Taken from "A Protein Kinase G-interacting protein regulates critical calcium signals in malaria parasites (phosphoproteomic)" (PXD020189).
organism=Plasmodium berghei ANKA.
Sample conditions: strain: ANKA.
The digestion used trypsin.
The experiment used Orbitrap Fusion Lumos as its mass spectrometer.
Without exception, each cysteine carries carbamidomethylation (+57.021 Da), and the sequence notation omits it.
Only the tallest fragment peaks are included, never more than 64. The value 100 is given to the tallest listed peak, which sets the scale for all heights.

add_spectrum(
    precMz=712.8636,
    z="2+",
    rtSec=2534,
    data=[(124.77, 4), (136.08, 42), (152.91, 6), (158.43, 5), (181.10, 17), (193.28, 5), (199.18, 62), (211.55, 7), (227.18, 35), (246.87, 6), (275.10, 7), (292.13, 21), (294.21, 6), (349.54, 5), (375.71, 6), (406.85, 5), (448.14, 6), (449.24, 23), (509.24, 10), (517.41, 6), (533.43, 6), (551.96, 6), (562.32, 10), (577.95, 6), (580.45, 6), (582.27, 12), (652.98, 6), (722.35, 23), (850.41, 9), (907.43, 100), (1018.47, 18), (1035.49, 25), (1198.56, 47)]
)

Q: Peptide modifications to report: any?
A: None.

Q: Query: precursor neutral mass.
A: 1423.713 Da, found by subtracting 1.00728 from the m/z and multiplying the difference by 2.

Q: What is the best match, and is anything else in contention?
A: {"LIYQGQCLSNTK": 0.99}

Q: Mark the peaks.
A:
m/z 449.24: y4
m/z 562.32: y5
m/z 722.35: y6
m/z 850.41: y7
m/z 907.43: y8
m/z 1035.49: y9
m/z 1198.56: y10
m/z 227.18: b2
m/z 1018.47: y9-NH3
m/z 509.24: y9-H2O^2
m/z 199.18: a2
m/z 292.13: internal YQ
m/z 136.08: imm Y

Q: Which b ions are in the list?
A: b2.

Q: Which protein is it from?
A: Ubiquitin-like protein, putative (PBANKA_0823000, A0A509AIS7), residues 48 to 59.

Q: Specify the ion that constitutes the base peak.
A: At m/z 907.43 the ion is y8, which denotes the last 8 residues (GQCLSNTK), charge 1+.

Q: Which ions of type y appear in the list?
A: y4, y5, y6, y7, y8, y9 and y10.